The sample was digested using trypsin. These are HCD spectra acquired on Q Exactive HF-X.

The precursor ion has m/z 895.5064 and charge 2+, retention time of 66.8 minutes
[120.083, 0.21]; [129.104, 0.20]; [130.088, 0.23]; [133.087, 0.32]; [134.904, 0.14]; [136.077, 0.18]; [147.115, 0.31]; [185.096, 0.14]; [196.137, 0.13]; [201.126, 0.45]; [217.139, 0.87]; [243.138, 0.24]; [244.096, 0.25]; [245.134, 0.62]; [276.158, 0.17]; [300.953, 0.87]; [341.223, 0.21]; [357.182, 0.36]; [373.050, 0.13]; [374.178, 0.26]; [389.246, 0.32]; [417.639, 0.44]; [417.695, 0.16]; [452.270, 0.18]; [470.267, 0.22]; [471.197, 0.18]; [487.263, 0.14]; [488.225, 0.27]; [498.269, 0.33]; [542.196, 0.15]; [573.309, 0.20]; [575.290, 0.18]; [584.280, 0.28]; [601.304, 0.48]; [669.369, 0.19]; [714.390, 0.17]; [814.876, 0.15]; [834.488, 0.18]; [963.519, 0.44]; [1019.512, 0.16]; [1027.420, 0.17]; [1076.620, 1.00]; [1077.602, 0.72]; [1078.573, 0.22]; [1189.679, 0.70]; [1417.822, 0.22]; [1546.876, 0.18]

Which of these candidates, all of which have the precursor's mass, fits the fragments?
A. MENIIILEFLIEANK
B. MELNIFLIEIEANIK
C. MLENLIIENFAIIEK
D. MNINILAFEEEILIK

C fits best. In terms of matched b and y ions, the counts are 8 for A, 5 for B, 12 for C and 1 for D.

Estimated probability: 99%
Fragment matches:
120.083  F immonium
129.104  y1-H2O
130.088  y1-NH3
147.115  y1
217.139  a2
243.138  internal LE
244.096  internal EN
245.134  b2
276.158  y2
341.223  internal NLI
357.182  internal LEN
374.178  b3
389.246  y3
470.267  internal LENL
471.197  b4-NH3
488.225  b4
573.309  a5
584.280  b5-NH3
601.304  b5
714.390  b6
834.488  y7
963.519  y8
1076.620  y9
1189.679  y10